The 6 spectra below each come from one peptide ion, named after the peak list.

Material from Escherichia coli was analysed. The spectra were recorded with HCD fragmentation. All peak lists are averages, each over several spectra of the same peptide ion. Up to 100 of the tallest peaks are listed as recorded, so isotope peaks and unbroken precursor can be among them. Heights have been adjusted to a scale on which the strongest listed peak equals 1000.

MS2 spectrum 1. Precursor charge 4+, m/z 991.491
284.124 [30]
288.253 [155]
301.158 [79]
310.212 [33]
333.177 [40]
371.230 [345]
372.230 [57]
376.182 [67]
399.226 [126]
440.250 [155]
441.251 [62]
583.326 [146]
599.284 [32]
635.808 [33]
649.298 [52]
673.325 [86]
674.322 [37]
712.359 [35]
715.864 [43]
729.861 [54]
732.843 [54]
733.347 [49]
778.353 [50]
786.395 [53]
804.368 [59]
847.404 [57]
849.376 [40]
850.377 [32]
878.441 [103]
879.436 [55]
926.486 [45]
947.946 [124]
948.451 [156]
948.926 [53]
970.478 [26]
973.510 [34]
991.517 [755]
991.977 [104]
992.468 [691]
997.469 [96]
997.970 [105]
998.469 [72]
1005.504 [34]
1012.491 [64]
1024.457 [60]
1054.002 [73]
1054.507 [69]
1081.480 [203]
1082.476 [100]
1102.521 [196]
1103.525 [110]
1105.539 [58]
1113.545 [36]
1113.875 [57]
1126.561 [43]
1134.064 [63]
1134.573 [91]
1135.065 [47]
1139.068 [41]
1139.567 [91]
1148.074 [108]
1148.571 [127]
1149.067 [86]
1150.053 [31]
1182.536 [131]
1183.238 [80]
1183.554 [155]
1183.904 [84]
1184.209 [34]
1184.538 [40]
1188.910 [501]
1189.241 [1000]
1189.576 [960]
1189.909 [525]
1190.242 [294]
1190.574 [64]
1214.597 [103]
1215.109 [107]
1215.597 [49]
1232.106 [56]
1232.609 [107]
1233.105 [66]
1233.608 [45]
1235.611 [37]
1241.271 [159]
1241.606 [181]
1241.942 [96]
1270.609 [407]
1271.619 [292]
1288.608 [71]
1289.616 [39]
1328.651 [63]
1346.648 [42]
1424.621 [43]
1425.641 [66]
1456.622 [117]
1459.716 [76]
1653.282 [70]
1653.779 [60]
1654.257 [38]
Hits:
* IEGVPESNISRDLFEGLLVSDLDGHPAPGVAESWDNK, probability 90%
Molecular formula: C174H268N46O60; Monoisotopic mass: 3961.9334 Da; Share of listed intensity explained: 47%
Assigned peaks: a4 at 371.230 | a4 iso1 at 372.230 | y3 at 376.182 | b4 at 399.226 | y12²⁺ at 635.808 | y5 at 649.298 | b7 at 712.359 | y14²⁺ at 732.843 | y14²⁺ iso1 at 733.347 | y6 at 778.353 | y7 at 849.376 | y7 iso1 at 850.377 | y18²⁺ at 947.946 | y18²⁺ iso1 at 948.451 | y19²⁺ at 997.469 | y19²⁺ iso1 at 997.970 | y19²⁺ iso2 at 998.469 | y20²⁺ at 1054.002 | y20²⁺ iso1 at 1054.507 | y10 at 1102.521 | y10 iso1 at 1103.525 | b32³⁺ at 1105.539 | y31³⁺ at 1113.545 | y31³⁺ iso1 at 1113.875 | y22²⁺ at 1139.068 | y22²⁺ iso1 at 1139.567 | y33³⁺ at 1188.910 | y33³⁺ iso1 at 1189.241 | y33³⁺ iso2 at 1189.576 | y33³⁺ iso3 at 1189.909 | y12 at 1270.609 | y12 iso1 at 1271.619

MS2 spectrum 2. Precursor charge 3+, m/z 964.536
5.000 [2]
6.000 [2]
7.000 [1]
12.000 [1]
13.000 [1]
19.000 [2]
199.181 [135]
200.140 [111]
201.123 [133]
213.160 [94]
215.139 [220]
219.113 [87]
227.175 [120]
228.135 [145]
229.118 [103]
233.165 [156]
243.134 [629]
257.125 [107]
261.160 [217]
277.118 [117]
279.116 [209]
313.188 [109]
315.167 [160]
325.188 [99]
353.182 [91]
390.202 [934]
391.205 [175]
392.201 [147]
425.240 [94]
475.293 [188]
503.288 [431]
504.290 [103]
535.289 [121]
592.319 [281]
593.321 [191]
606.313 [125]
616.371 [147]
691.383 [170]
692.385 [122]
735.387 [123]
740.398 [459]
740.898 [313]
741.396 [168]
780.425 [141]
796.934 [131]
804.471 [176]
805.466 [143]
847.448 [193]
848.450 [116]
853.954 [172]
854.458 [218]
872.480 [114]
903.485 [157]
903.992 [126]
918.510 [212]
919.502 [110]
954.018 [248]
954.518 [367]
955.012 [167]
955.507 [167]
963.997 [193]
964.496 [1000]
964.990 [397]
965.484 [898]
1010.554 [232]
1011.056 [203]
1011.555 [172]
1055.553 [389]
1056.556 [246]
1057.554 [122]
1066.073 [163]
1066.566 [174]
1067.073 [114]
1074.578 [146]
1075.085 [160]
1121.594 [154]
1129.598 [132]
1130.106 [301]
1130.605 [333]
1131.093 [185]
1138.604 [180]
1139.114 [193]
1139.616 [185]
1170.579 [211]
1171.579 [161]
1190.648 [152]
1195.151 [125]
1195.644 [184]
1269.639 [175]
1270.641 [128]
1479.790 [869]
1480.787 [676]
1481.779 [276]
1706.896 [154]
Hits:
* IEFLIQQLTVNLPIVDHAGALHFFR, probability 99%
Molecular formula: C137H211N35O34; Monoisotopic mass: 2890.5858 Da; Share of listed intensity explained: 75%
Assigned peaks: int LI-CO at 199.181 | int NL-CO at 200.140 | int TV at 201.123 | int IV at 213.160 | a2 at 215.139 | int LI at 227.175 | int NL at 228.135 | int FL-CO at 233.165 | b2 at 243.134 | int QQ at 257.125 | int FL at 261.160 | int EF at 277.118 | int AGAL at 313.188 | int TVN at 315.167 | int NLP at 325.188 | b3 at 390.202 | b3 iso1 at 391.205 | int PIVD at 425.240 | a4 at 475.293 | b4 at 503.288 | b4 iso1 at 504.290 | y4 at 606.313 | b5 at 616.371 | y13²⁺ at 740.398 | y13²⁺ iso1 at 740.898 | y13²⁺ iso2 at 741.396 | y14²⁺ at 796.934 | y7 at 847.448 | y7 iso1 at 848.450 | y15²⁺ at 853.954 | b7-H2O at 854.458 | b7 at 872.480 | y16²⁺ at 903.485 | y16²⁺ iso1 at 903.992 | y8 at 918.510 | y8 iso1 at 919.502 | y17²⁺ at 954.018 | y17²⁺ iso1 at 954.518 | y17²⁺ iso2 at 955.012 | y17²⁺ iso3 at 955.507 | y18²⁺ at 1010.554 | y18²⁺ iso1 at 1011.056 | y18²⁺ iso2 at 1011.555 | y9 at 1055.553 | y9 iso1 at 1056.556 | y9 iso2 at 1057.554 | y19-NH3²⁺ at 1066.073 | y19-NH3²⁺ iso1 at 1066.566 | y19-NH3²⁺ iso2 at 1067.073 | y19²⁺ at 1074.578 | y19²⁺ iso1 at 1075.085 | y20-H2O²⁺ at 1129.598 | y20-NH3²⁺ at 1130.106 | y20-NH3²⁺ iso1 at 1130.605 | y20-NH3²⁺ iso2 at 1131.093 | y20²⁺ at 1138.604 | y20²⁺ iso1 at 1139.114 | y20²⁺ iso2 at 1139.616 | y10 at 1170.579 | y10 iso1 at 1171.579 | y21²⁺ at 1195.151 | y21²⁺ iso1 at 1195.644 | y11 at 1269.639 | y11 iso1 at 1270.641 | y13 at 1479.790 | y13 iso1 at 1480.787 | y13 iso2 at 1481.779 | y15 at 1706.896

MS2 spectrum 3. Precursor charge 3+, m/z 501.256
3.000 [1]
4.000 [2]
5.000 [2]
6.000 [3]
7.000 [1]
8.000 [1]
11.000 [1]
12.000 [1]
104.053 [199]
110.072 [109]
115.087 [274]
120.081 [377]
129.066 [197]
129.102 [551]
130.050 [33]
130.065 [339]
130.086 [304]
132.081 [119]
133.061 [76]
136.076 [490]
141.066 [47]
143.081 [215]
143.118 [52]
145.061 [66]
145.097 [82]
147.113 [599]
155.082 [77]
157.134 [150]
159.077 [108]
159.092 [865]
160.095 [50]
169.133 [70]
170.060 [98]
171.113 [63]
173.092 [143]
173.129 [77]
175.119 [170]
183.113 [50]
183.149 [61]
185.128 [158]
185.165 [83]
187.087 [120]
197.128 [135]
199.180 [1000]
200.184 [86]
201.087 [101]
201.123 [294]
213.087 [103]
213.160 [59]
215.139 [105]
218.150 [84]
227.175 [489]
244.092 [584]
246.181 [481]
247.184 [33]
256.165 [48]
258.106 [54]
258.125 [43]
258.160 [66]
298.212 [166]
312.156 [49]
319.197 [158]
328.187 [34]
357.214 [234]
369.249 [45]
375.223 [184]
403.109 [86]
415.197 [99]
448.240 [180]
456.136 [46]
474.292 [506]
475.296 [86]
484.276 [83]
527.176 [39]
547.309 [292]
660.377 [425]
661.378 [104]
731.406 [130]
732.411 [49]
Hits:
* IIAADN(+0.98)GDAWVEVK, probability 99%
Molecular formula: C67H104N16O23; Monoisotopic mass: 1500.7460 Da; Share of listed intensity explained: 62%
Assigned peaks: int AA-CO at 115.087 | y1-H2O at 129.102 | y1-NH3 at 130.086 | int AA at 143.081 | y1 at 147.113 | int IA-CO at 157.134 | imm W at 159.092 | imm W iso1 at 160.095 | int IA at 185.128 | a2 at 199.180 | a2 iso1 at 200.184 | b2 at 227.175 | int GDA at 244.092 | y2 at 246.181 | y2 iso1 at 247.184 | int IAA at 256.165 | int AAD at 258.106 | int AW at 258.125 | b3 at 298.212 | int VEV at 328.187 | y3-H2O at 357.214 | b4 at 369.249 | y3 at 375.223 | int DN(+0.98)GD at 403.109 | int WVE at 415.197 | y4 at 474.292 | y4 iso1 at 475.296 | b5 at 484.276 | y5 at 660.377 | y5 iso1 at 661.378 | y6 at 731.406 | y6 iso1 at 732.411

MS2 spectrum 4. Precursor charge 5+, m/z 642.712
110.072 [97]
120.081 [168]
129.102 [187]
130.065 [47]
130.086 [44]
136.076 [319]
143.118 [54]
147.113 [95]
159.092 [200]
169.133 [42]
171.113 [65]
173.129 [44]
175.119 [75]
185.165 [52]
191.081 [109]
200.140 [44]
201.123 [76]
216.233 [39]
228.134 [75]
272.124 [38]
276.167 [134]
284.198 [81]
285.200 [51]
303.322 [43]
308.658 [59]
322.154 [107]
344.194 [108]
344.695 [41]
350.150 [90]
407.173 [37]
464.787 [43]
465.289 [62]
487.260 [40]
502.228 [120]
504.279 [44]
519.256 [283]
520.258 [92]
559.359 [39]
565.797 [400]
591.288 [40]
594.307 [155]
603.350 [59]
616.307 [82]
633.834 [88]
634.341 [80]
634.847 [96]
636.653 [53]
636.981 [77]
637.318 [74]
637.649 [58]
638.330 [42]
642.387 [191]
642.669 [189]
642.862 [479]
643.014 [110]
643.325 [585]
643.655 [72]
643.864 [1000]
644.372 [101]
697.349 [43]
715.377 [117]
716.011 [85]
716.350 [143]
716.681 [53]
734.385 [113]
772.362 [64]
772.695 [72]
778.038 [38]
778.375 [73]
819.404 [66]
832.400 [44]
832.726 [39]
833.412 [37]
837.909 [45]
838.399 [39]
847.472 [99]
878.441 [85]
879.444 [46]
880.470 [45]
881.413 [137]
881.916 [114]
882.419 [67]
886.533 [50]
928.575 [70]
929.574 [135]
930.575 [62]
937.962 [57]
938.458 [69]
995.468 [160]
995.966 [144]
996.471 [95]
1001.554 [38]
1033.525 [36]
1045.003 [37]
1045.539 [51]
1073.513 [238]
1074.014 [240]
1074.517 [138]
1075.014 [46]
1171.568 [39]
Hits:
* KFENPVYWGVDLSSEHERYLAEEHFK, probability 99%
Molecular formula: C148H209N37O44; Monoisotopic mass: 3208.5254 Da; Share of listed intensity explained: 42%
Assigned peaks: imm H at 110.072 | imm F at 120.081 | y1-H2O at 129.102 | y1-NH3 at 130.086 | imm Y at 136.076 | y1 at 147.113 | imm W at 159.092 | int LS-CO at 173.129 | int LS at 201.123 | int GVD at 272.124 | b2 at 276.167 | b5²⁺ at 308.658 | int YW-CO at 322.154 | int YW at 350.150 | int YWG at 407.173 | b4-NH3 at 502.228 | b4 at 519.256 | b4 iso1 at 520.258 | b5 at 616.307 | b6 at 715.377 | y18³⁺ at 716.011 | b12-NH3²⁺ at 716.350 | y19³⁺ at 778.038 | y19³⁺ iso1 at 778.375 | y20³⁺ at 832.400 | y20³⁺ iso1 at 832.726 | b7 at 878.441 | b7 iso1 at 879.444 | y14²⁺ at 881.413 | y14²⁺ iso1 at 881.916 | y14²⁺ iso2 at 882.419 | y15²⁺ at 937.962 | y15²⁺ iso1 at 938.458 | y16²⁺ at 995.468 | y16²⁺ iso1 at 995.966 | y16²⁺ iso2 at 996.471 | y17²⁺ at 1045.003 | y18²⁺ at 1073.513 | y18²⁺ iso1 at 1074.014 | y18²⁺ iso2 at 1074.517 | y18²⁺ iso3 at 1075.014

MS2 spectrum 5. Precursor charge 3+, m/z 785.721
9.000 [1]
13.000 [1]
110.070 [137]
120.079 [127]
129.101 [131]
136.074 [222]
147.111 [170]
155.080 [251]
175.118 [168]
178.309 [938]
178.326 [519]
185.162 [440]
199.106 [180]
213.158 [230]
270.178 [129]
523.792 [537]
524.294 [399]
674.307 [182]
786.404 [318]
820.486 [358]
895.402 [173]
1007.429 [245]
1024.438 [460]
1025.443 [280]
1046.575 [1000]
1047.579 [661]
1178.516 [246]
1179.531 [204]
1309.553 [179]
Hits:
* IVDGNHQMEPGMPESFNVLLK, probability 90%
Molecular formula: C103H163N27O32S2; Monoisotopic mass: 2354.1399 Da; Share of listed intensity explained: 69%
Assigned peaks: imm H at 110.070 | imm F at 120.079 | y1-H2O at 129.101 | y1 at 147.111 | int PG at 155.080 | a2 at 185.162 | b2 at 213.158 | y9²⁺ at 523.792 | y9²⁺ iso1 at 524.294 | int PESFNV at 674.307 | y7 at 820.486 | b8 at 895.402 | b9 at 1024.438 | b9 iso1 at 1025.443 | y9 at 1046.575 | y9 iso1 at 1047.579 | b11 at 1178.516 | b11 iso1 at 1179.531 | b12 at 1309.553

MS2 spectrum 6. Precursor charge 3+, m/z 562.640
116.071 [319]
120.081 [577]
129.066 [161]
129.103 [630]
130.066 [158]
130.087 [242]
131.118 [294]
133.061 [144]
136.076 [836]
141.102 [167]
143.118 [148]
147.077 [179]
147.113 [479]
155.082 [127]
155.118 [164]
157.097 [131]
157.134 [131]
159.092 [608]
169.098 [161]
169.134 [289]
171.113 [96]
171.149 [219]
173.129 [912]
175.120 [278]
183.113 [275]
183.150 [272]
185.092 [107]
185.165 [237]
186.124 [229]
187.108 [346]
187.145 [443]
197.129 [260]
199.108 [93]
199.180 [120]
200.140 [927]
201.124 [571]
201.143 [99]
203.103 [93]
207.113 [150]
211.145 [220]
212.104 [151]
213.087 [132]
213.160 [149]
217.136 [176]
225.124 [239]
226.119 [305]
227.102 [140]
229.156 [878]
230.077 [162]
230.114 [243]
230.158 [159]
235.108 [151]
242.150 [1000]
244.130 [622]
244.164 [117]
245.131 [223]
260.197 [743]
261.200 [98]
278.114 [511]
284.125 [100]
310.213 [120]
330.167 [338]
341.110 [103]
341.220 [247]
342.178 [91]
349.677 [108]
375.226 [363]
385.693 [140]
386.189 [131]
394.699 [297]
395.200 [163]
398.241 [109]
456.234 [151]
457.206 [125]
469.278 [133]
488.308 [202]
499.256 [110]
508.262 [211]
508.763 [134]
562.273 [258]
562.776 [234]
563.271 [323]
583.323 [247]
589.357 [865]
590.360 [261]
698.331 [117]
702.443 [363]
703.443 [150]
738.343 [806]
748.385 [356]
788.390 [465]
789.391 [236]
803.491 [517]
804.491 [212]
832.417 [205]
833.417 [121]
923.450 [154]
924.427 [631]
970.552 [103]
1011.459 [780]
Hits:
* IQVGANDGQTITIDLK, probability 99%
Molecular formula: C72H124N20O26; Monoisotopic mass: 1684.8996 Da; Share of listed intensity explained: 29%
Assigned peaks: y1-H2O at 129.103 | y1-NH3 at 130.087 | y1 at 147.113 | b2-NH3 at 225.124 | b2 at 242.150 | y2 at 260.197 | y2 iso1 at 261.200 | int TID at 330.167 | b3 at 341.220 | int VGAN at 342.178 | y3 at 375.226 | b4 at 398.241 | b5 at 469.278 | y4 at 488.308 | b6 at 583.323 | y5 at 589.357 | y5 iso1 at 590.360 | y6 at 702.443 | y6 iso1 at 703.443 | b8-NH3 at 738.343 | y7 at 803.491 | y7 iso1 at 804.491 | y9-H2O at 970.552